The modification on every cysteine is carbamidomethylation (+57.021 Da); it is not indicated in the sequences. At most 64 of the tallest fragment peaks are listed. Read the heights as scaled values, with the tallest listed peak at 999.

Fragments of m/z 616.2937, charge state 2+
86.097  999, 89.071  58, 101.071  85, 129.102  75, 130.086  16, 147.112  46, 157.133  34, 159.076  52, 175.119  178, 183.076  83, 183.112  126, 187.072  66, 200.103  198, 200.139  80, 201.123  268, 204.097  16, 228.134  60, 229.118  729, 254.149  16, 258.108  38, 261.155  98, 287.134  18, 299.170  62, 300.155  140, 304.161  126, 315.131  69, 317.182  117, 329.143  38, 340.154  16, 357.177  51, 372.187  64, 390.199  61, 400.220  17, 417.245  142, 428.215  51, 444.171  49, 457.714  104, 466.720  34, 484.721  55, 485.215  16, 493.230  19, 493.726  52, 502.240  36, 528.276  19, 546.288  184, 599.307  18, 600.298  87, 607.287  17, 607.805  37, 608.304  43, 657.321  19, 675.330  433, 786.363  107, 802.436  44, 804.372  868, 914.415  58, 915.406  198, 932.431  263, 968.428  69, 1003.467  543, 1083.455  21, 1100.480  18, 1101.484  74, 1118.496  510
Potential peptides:
1. IDAQEEEIER (firm)
PTMs: none; Formula: C50H82N14O22; Precursor error: +0.0 ppm; Backbone bonds with an ion: 9 of 9; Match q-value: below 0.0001; Source protein: Endoplasmic reticulum transmembrane protein (NEZAVI_LOCUS12586, A0A9P0HLI7); Residues: 175-184; Neutral mass: 1230.573 Da; Order taken from the database: none
Peak annotations:
175.12	y1 +R
304.16	y2 +E
417.25	y3 +I
546.29	y4 +E
675.33	y5 +E
804.37	y6 +E
932.43	y7 +Q
466.72	y7++
1003.47	y8 +A
502.24	y8++
1118.50	y9 +D
229.12	b2 +ID
300.16	b3 +A
428.22	b4 +Q
287.13	y2-NH3
400.22	y3-NH3
528.28	y4-H2O
657.32	y5-H2O
786.36	y6-H2O
914.42	y7-H2O
915.41	y7-NH3
457.71	y7-H2O++
493.23	y8-H2O++
493.73	y8-NH3++
1100.48	y9-H2O
201.12	a2
607.29	precursor-H2O++
159.08	int DA-CO
187.07	int DA
200.10	int AQ
258.11	int QE
315.13	int DAQ
329.14	int AQE
444.17	int DAQE
86.10	immonium L/I
101.07	immonium Q

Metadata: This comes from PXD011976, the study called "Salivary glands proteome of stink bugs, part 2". The material is from Nezara viridula. Sample details: material: salivary glands; sex and stage: mature female; extract: soluble protein extract, trypsin digest. Protein cleavage by trypsin. Acquisition was done on Q Exactive Plus.